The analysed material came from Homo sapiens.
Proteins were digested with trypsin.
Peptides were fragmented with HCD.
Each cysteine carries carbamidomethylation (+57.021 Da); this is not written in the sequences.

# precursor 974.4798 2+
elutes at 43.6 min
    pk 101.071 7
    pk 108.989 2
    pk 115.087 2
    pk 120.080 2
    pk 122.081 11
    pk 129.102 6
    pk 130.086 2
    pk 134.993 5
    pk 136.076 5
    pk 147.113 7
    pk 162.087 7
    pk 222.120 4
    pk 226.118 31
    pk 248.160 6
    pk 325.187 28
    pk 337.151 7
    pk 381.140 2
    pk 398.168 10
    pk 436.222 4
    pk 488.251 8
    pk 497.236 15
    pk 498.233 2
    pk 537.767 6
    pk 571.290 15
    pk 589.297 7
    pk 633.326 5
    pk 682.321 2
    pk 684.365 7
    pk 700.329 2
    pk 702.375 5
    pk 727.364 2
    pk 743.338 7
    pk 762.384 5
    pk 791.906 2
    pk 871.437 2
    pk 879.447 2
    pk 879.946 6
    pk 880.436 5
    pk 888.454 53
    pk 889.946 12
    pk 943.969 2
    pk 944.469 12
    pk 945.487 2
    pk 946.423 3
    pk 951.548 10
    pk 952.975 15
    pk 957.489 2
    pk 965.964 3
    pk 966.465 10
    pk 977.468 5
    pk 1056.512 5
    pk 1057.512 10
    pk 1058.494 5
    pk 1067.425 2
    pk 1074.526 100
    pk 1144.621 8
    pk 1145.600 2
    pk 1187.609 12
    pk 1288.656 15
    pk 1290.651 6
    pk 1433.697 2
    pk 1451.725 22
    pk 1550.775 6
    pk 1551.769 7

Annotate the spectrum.
147.113 y1 +K, 248.160 y2 +T, 977.468 y8, 1074.526 y9 +P, 537.767 y9++, 1187.609 y10 +L, 1288.656 y11 +T, 1451.725 y12 +Y, 1550.775 y13 +V, 888.454 y15++ +PQ, 398.168 b3 +(+43.01)-EPQ, 497.236 b4 +V, 129.102 y1-H2O, 130.086 y1-NH3, 1056.512 y9-H2O, 1057.512 y9-NH3, 1433.697 y12-H2O, 879.447 y15-H2O++, 879.946 y15-NH3++, 381.140 b3-NH3, 743.338 b6-H2O, 965.964 p-NH3++, 226.118 int. PQ, 325.187 int. PQV, 488.251 int. PQVY, 589.297 int. PQVYT, 101.071 imm. Q, 136.076 imm. Y, 1551.769 y13 M+1

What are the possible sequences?
(+43.01)-EPQVYTLPPSREEMTK (near certain, 99%)

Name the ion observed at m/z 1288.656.
Ion y11 is the peak at m/z 1288.656: the last 11 residues (TLPPSREEMTK), charge 1+.

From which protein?
Immunoglobulin heavy constant gamma 2 (IGHG2, P01859), residues 224 to 239; number of other genes with the same peptide: 1.

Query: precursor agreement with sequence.
Theoretical m/z 974.4777; mass error +2.2 ppm.

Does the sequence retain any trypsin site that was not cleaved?
1 in total, after R11.